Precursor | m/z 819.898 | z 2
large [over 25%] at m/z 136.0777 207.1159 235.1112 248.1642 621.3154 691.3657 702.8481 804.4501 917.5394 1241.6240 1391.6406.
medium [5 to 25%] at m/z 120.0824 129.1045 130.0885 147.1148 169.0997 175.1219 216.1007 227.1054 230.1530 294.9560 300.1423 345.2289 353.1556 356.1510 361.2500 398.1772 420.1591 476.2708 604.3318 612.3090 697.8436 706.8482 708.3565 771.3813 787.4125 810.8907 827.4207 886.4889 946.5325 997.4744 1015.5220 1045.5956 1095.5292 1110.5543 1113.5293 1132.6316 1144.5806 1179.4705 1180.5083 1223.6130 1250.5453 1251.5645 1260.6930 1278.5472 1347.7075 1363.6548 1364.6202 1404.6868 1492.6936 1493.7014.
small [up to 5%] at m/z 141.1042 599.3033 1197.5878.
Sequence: MSYM(ox)IAFINEYLK [40%]
Precursor neutral mass: 1637.781 Da
Fragment assignments: imm. F (120.0824), y(1)-NH3 (130.0885), imm. Y (136.0777), y(1) (147.1148), p-H2O++ (810.8907), b(12) (1492.6936), b(12) isotope (1493.7014)

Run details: The sample comes from Homo sapiens. Digested with trypsin. Fragment ions were generated by HCD.